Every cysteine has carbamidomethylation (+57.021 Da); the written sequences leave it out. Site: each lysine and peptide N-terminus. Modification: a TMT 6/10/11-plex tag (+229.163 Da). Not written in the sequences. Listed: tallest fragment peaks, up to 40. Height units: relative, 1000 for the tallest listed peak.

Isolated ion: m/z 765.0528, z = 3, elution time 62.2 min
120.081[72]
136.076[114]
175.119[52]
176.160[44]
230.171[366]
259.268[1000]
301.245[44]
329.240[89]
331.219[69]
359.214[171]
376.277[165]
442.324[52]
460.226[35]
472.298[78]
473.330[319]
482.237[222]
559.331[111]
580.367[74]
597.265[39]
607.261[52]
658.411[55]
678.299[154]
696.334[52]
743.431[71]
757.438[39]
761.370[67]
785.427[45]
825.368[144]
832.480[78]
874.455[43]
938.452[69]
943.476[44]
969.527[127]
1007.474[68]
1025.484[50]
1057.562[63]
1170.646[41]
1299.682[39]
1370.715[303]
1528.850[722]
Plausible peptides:
#1 DDM[Oxidation]AFLSYTSGTTGQPK (confidence 99%)
Modifications: oxidation on M3
Elemental formula: C94[13C]8H159N21[15N]2O34S
Mass error: +0.7 ppm
Intensity explained: 33%
Backbone bonds with an ion: 9 of 16
Protein: Uncharacterized acyl--CoA ligase YtcI (ytcI, C0SPB0)
Position in protein: 170-186
Protein's organism: Bacillus subtilis
Order not fixed by the main ion series: D1-D2, Y8-T13, G14-Q15
Annotation:
230.171  tag ion
473.330  y2
376.277  y1
678.299  b4
825.368  b5
136.076  imm Y
120.081  imm F
938.452  b6
1007.474  b7-H2O
761.370  b5-CH4SO
658.411  y4
607.261  b3
1025.484  b7
874.455  b6-CH4SO
460.226  b2
Probable co-eluting peptide: ELSPEYGFK [z=2] - b2 472.298, b3 559.331, y3 580.367, y4 743.431, b5 785.427, y6 969.527

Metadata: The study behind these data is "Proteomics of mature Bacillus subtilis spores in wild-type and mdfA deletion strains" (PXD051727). This one is from Bacillus subtilis PY79. Sample conditions: strain: PY79; material: mature spores; extract: high pH reversed-phase peptide fraction; fraction: 3. Proteins were proteolysed with trypsin. The instrument used was Orbitrap Fusion.